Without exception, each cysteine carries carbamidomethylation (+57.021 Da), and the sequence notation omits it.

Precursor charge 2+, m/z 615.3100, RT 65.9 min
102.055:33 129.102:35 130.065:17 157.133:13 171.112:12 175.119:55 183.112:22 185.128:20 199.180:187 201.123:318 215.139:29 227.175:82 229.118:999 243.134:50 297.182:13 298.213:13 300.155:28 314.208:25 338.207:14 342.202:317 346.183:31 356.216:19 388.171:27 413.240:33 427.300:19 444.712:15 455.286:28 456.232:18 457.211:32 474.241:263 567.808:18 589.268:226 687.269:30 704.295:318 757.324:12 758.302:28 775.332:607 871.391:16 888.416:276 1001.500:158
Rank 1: VEILAN[+0.9840]DQGNR (confidence 50%) / VEIIAN[+0.9840]DQGNR (confidence 50%)
Observed mass: 1228.605 Da
Assigned peaks under the best match:
| m/z | ion |
|---|---|
| 102.055 | imm(E) |
| 157.133 | internal LA-CO |
| 175.119 | y1+ |
| 185.128 | internal LA |
| 199.180 | internal IL-CO |
| 201.123 | a2+ |
| 215.139 | internal EI-CO |
| 227.175 | internal IL |
| 229.118 | b2+ |
| 243.134 | internal EI |
| 298.213 | internal ILA |
| 300.155 | internal LAN[+0.9840] |
| 314.208 | a3+ |
| 338.207 | internal EIL-H2O |
| 342.202 | b3+ |
| 346.183 | y3+ |
| 356.216 | internal EIL |
| 388.171 | y7++ |
| 413.240 | internal ILAN[+0.9840] |
| 444.712 | y8++ |
| 455.286 | b4+ |
| 456.232 | y4-H2O+ |
| 457.211 | y4-NH3+ |
| 474.241 | y4+ |
| 589.268 | y5+ |
| 687.269 | y6-NH3+ |
| 704.295 | y6+ |
| 757.324 | y7-H2O+ |
| 758.302 | y7-NH3+ |
| 775.332 | y7+ |
| 871.391 | y8-NH3+ |
| 888.416 | y8+ |
| 1001.500 | y9+ |

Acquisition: Sample from Homo sapiens. Proteolytic enzyme: trypsin. The method of fragmentation was HCD.